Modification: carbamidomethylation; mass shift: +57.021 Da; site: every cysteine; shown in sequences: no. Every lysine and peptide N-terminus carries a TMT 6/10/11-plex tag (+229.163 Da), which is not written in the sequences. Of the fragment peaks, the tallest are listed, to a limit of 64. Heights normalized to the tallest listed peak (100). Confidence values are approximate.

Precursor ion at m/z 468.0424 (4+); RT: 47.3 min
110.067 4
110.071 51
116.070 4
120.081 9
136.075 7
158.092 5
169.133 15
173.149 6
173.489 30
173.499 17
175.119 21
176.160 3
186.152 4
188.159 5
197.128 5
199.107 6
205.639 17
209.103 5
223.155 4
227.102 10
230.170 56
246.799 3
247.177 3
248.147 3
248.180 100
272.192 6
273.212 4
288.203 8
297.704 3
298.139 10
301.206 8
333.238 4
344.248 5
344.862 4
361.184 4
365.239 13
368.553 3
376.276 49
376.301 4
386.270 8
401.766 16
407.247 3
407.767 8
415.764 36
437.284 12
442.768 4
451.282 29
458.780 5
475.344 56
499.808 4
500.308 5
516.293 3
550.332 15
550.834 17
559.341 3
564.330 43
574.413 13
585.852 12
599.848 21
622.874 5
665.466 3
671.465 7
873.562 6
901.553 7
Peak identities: y1 +K (376.276) | y2 +V (475.344) | y3 +V (574.413) | y4 +P (671.465) | b1 +R (386.270) | b5^2+ (415.764) | b6 +A (901.553) | b6^2+ (451.282) | b7^2+ +P (499.808) | b8^2+ +E (564.330) | b9^2+ +A (599.848) | b5-NH3^2+ (407.247) | b6-NH3^2+ (442.768) | a6 (873.562) | int APE (298.139) | int PPLHA (516.293) | imm H (110.071) | cleaved tag (230.170)
Call: RPPLHAPEAPVVK [99%]
Modifications: only the fixed ones | Monoisotopic mass: 1868.1402 Da | Precursor error: +0.2 ppm | Share of listed intensity explained: 47% | Bond coverage: 9 of 12 | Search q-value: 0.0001

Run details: The analysed material came from Sus scrofa domesticus. Recorded for this sample: strain: Large White; material: myocardial tissue. Peptides were generated by digestion with trypsin. The measurements used Orbitrap Fusion as the mass spectrometer and HCD for fragmentation.